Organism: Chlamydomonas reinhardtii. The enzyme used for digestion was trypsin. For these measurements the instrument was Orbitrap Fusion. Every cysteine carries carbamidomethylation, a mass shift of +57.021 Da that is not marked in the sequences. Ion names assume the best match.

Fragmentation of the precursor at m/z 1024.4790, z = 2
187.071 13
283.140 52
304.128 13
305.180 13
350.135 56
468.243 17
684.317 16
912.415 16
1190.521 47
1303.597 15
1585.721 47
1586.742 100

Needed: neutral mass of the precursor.
The value is 2046.943 Da, the product of (m/z − 1.00728) and 2.

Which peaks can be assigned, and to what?
| m/z | ion |
|---|---|
| 305.180 | y(3) +GTK |
| 468.243 | y(4) +Y |
| 684.317 | y(6) +SE |
| 912.415 | y(8) +LD |
| 1190.521 | y(10) +YD |
| 1303.597 | y(11) +L |
| 1585.721 | y(14) +PGQ |
| 187.071 | b(2) +EG |
| 350.135 | b(3) +Y |
| 283.140 | PGQ internal |

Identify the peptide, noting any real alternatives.
EGYLPGQLYDLDSEYGTK - secure, 99%

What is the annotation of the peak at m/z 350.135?
m/z 350.135, ion b(3), the first 3 residues (EGY), charge 1+.